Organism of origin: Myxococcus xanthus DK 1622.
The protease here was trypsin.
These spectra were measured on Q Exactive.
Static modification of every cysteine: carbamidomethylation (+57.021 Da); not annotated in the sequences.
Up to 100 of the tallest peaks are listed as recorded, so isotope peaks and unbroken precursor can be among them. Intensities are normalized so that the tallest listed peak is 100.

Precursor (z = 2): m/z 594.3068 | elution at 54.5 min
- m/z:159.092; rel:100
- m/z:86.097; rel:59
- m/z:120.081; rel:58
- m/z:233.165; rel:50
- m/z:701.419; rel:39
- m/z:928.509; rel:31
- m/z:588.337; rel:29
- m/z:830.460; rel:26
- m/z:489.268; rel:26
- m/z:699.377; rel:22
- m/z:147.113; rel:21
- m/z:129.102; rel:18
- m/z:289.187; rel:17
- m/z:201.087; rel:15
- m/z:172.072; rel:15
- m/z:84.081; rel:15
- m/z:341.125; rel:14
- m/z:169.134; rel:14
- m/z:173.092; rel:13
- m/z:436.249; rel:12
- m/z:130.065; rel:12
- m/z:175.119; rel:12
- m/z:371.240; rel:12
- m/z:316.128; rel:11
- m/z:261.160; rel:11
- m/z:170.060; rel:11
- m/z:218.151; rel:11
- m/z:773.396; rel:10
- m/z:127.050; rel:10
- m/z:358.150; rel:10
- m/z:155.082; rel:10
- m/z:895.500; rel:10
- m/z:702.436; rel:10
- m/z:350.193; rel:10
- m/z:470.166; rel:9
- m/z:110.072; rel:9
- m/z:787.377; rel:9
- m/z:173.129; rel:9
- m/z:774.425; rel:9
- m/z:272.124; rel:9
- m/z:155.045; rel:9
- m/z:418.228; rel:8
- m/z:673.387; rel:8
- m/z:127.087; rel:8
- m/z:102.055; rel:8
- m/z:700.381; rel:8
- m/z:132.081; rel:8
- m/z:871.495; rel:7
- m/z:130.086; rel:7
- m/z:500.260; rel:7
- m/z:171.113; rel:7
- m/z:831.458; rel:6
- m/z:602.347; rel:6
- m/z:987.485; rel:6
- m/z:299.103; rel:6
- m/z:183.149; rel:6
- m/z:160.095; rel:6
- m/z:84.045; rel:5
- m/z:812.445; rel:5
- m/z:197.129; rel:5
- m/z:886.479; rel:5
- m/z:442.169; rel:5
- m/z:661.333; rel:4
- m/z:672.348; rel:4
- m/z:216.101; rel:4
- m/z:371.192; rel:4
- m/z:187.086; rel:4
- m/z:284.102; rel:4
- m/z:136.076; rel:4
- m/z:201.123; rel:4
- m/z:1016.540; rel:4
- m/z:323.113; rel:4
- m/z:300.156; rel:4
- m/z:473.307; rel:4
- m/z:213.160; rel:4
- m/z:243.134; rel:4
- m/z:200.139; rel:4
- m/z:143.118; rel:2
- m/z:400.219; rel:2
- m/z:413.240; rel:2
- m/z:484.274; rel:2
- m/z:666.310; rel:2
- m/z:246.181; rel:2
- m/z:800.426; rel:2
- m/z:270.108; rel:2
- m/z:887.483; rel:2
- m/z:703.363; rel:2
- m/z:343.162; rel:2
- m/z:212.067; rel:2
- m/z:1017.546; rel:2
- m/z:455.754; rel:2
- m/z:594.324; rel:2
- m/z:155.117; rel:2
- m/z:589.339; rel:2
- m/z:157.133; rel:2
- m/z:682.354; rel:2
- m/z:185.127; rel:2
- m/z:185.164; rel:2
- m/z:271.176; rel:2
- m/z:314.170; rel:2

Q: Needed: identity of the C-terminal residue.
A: K = lysine.

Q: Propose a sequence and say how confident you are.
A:
#1 GNWELVAEAAK	confident

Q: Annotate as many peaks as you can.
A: y1 = 147.113; y2 = 218.151; y3 = 289.187; y4 = 418.228; y5 = 489.268; y6 = 588.337; y7 = 701.419; y8 = 830.460; y9 = 1016.540; b2 = 172.072; b3 = 358.150; y1-H2O = 129.102; y1-NH3 = 130.086; y2-H2O = 200.139; y2-NH3 = 201.123; y3-H2O = 271.176; y4-H2O = 400.219; y8-H2O = 812.445; y9-NH3(2+) = 500.260; b2-NH3 = 155.045; b3-NH3 = 341.125; b4-NH3 = 470.166; internal-VA-CO = 143.118; internal-VA = 171.113; internal-AE-CO = 173.092; internal-LV-CO = 185.164; internal-AE = 201.087; internal-LV = 213.160; internal-EL = 243.134; internal-AEA = 272.124; internal-VAE = 300.156; internal-WE = 316.128; internal-AEAA = 343.162; internal-VAEA = 371.192; internal-ELVA = 413.240; imm(E-H2O) = 84.045; imm(K-NH3) = 84.081; imm(L/I) = 86.097; imm(E) = 102.055; imm(W) = 159.092; imm(W) isotope = 160.095; y6 isotope = 589.339; y8 isotope = 831.458; y9 isotope = 1017.546
Likely also present: FLGPTAENLVK (2+, m/z 594.84): y2 = 246.181; b2 = 261.160; y4 = 473.307; y5 = 602.347; y6 = 673.387; y9 = 928.509